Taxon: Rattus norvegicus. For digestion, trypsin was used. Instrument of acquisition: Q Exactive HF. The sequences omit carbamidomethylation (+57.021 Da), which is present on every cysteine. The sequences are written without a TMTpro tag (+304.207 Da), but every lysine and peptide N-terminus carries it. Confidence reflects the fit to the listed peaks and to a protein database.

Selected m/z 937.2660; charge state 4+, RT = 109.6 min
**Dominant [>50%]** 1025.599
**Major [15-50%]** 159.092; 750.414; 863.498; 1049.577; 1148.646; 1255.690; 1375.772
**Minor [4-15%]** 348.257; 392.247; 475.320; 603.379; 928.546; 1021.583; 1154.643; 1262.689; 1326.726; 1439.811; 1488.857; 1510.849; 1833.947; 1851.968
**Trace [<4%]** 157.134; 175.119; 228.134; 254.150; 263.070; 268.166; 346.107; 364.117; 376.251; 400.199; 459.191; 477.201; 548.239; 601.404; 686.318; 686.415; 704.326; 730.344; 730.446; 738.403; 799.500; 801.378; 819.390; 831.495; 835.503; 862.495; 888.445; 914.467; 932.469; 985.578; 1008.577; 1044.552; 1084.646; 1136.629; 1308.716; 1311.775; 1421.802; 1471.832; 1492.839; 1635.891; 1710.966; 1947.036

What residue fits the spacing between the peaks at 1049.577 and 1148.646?
With a residue mass of 99.068, valine (V) matches the gap of 99.069.

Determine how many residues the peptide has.
Number of residues: 31.

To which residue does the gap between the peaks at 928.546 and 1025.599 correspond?
The step is 97.053; proline (P) has residue mass 97.053 and matches it.

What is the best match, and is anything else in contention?
AVQM(ox)LWVNLIM(ox)DTLASLALATEPPTESLLLR
ID confidence: 0.99

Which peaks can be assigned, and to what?
159.09 immonium W
175.12 y1
228.13 internal VQ
263.07 internal M(ox)D
346.11 internal M(ox)DT-H2O
348.26 a1
364.12 internal M(ox)DT
376.25 b1
400.20 internal WVN
475.32 b2
477.20 internal IM(ox)DT
601.40 y5
603.38 b3
686.42 b4-CH4SO
730.45 y6
750.41 b4
799.50 b5-CH4SO
831.50 y7
835.50 a5
863.50 b5
928.55 y8
985.58 b6-CH4SO
1008.58 y9-NH3
1021.58 a6
1025.60 y9
1049.58 b6
1084.65 b7-CH4SO
1136.63 y10-H2O
1148.65 b7
1154.64 y10
1255.69 y11
1262.69 b8
1308.72 y12-H2O
1311.78 b9-CH4SO
1326.73 y12
1375.77 b9
1421.80 y13-H2O
1439.81 y13
1471.83 b10-NH3
1488.86 b10
1492.84 y14-H2O
1510.85 y14
1635.89 b11
1710.97 y16
1833.95 b13-H2O
1851.97 b13
1947.04 b14-H2O

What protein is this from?
Plasma membrane calcium-transporting ATPase 1 (Atp2b1, P11505), residues 884 to 914.

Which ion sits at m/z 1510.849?
m/z 1510.849 corresponds to y14, i.e. the last 14 residues (ALATEPPTESLLLR), charge 1+.

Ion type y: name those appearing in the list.
y1, y5, y6, y7, y8, y9, y10, y11, y12, y13, y14 and y16.

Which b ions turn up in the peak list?
b1, b2, b3, b4, b5, b6, b7, b8, b9, b10, b11 and b13.